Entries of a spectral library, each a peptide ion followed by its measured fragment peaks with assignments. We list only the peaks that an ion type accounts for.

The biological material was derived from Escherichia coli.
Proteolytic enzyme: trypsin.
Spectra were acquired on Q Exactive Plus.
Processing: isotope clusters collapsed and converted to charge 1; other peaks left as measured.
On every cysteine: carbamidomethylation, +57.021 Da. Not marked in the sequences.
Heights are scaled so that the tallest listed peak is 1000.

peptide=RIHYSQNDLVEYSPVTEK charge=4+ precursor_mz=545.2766
102.055;33 imm. E
129.103;13 y1-18
136.076;130 imm. Y
147.113;16 y1
201.124;14 internal-VT
223.108;11 internal-YS-28
229.119;13 internal-DL
251.103;10 internal-YS
298.177;11 internal-PVT
377.203;69 y3
407.251;33 b3
476.272;13 y4
570.316;24 b4
573.325;214 y5
660.357;108 y6
767.398;12 b6-18
785.405;35 b6
823.420;101 y7
899.448;51 b7
934.451;28 y8-18
952.462;110 y8
997.451;61 b8-17
1014.476;1000 b8
1099.566;65 a9
1127.561;242 b9
1226.629;71 b10
1355.671;82 b11
Conf.: 99%

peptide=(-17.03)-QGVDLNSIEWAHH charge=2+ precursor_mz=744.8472
156.076;206 y1
201.122;146 internal-SI
240.133;98 a3
268.129;196 b3
275.124;134 y2-18
293.135;150 y2
364.170;106 y3
383.156;1000 b4
496.238;410 b5
497.227;136 y8^2
550.249;128 y4
679.298;580 y5
792.374;168 y6
879.411;270 y7
993.443;517 y8
Conf.: 99%